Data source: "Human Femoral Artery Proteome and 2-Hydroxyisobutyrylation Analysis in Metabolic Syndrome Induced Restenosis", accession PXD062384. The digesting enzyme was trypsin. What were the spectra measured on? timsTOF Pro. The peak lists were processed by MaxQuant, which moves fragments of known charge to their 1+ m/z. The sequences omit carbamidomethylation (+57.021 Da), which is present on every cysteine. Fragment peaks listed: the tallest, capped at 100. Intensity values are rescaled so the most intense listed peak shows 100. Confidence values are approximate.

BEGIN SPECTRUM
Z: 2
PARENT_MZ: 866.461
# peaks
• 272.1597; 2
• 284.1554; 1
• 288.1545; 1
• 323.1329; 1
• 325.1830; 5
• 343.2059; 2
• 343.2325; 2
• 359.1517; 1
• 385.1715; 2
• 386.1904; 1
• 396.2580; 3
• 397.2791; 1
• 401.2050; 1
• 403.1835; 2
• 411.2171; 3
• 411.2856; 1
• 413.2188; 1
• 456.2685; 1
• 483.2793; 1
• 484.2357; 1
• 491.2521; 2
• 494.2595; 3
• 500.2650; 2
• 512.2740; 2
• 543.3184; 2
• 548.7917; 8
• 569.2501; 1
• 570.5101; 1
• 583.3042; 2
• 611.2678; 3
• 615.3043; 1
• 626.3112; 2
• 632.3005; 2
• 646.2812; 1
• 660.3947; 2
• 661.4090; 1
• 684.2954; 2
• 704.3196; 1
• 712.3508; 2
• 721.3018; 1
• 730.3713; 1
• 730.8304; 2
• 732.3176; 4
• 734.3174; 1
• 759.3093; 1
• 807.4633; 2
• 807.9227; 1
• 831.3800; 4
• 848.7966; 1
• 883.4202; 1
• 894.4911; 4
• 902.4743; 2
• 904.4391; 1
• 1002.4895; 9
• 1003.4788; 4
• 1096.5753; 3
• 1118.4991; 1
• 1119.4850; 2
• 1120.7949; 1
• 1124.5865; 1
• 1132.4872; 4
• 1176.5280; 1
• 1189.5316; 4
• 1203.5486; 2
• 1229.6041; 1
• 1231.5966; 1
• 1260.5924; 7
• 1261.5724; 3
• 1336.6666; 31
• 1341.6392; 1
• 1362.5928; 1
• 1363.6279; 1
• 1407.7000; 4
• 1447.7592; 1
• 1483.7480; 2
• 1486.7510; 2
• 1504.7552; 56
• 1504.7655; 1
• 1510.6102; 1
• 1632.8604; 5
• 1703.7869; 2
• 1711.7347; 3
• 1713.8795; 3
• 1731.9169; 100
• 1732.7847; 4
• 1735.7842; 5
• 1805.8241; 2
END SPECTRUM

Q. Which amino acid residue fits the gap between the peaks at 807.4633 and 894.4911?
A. The gap equals 87.0278 and corresponds to serine (S), which has a residue mass of 87.0320.

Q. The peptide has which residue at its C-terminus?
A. Lysine (K)

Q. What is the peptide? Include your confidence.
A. VKPAPDETSFSEALLK
Chance of being right: 99%
Close rivals: none in contention

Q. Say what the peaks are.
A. 396.2580: b4, 401.2050: int(SEAL), 611.2678: int(PAPDET), 660.3947: y6, 807.4633: y7, 807.9227: y15-H2O^2, 894.4911: y8, 1124.5865: y10, 1336.6666: y12, 1341.6392: b13-H2O, 1407.7000: y13, 1486.7510: y14-H2O, 1504.7552: y14, 1632.8604: y15, 1731.9169: p

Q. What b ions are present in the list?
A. b4.

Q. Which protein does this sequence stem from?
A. Interleukin enhancer-binding factor 2 (ILF2, Q12905), residues 44 to 59.

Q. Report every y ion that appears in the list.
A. y6, y7, y8, y10, y12, y13, y14 and y15.

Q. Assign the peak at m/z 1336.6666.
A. The peak at m/z 1336.6666 comes from y12, that is, the last 12 residues (PDETSFSEALLK), charge 1+.